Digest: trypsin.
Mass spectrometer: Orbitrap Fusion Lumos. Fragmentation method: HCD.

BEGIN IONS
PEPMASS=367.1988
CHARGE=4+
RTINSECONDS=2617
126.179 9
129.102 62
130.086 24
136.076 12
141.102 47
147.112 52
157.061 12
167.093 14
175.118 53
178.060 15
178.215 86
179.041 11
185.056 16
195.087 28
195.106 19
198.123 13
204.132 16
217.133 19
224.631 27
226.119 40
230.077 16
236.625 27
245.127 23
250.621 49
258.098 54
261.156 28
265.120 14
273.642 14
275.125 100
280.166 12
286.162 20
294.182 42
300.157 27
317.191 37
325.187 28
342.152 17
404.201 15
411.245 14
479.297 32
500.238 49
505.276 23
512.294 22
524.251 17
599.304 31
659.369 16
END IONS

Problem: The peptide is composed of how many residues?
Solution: 11 residues in total.

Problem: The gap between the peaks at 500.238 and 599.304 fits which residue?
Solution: Delta = 99.066; match: valine (V) (residue mass 99.068).

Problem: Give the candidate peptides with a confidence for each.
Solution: HHPQVLSMK[+114.0429]FK, probability 99%

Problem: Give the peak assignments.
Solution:
y1-H2O	129.102
y1-NH3	130.086
y1	147.112
b4^2	250.621
b2	275.125
y2	294.182
b5^2	300.157
internal-PQV	325.187
b4	500.238
b5	599.304

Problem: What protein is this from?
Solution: Bifunctional purine biosynthesis protein ATIC (ATIC, P31939), residues 469 to 479.